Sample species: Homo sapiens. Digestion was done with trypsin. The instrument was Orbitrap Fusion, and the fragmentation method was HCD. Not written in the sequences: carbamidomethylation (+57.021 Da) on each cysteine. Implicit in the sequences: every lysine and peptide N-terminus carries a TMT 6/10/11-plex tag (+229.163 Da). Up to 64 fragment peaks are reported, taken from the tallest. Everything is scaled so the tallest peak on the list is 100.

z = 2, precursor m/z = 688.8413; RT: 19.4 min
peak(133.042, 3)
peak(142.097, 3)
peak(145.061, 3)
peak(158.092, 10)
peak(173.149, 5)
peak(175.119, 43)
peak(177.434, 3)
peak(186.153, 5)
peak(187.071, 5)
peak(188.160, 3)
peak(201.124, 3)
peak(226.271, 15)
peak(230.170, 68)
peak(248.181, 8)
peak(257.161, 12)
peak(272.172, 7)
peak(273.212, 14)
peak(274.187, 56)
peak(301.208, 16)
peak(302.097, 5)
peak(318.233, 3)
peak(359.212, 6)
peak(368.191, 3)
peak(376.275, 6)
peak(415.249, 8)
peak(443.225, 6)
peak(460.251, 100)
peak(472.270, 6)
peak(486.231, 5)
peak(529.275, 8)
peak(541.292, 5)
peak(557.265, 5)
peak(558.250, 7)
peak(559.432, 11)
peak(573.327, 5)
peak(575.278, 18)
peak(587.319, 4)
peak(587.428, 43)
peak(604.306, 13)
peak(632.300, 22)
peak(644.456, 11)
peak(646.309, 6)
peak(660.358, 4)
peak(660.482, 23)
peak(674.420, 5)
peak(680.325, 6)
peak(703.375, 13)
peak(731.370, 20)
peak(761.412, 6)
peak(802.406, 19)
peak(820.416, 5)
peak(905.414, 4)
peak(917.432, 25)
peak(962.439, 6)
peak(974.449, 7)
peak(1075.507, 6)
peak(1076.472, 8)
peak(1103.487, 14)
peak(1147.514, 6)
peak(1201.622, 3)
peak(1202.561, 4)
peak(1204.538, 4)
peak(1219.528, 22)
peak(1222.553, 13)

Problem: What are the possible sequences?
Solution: ANGCVAN[+0.9840]GEVR, 99%

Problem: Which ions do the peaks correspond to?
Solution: 133.04 is immonium C(cam), 158.09 is y1-NH3, 175.12 is y1, 187.07 is int(AN[+0.9840]), 230.17 is cleaved tag, 257.16 is y2-NH3, 273.21 is a1, 274.19 is y2, 301.21 is b1, 302.10 is int(N[+0.9840]GE), 415.25 is b2, 443.23 is y4-NH3, 460.25 is y4, 472.27 is b3, 557.27 is y5-H2O, 558.25 is y5-NH3, 575.28 is y5, 604.31 is a4, 632.30 is b4, 646.31 is y6, 680.33 is p-NH3^2, 703.38 is a5, 731.37 is b5, 802.41 is b6, 905.41 is y8, 917.43 is b7, 962.44 is y9, 974.45 is b8, 1075.51 is a9, 1076.47 is y10, 1103.49 is b9, 1202.56 is b10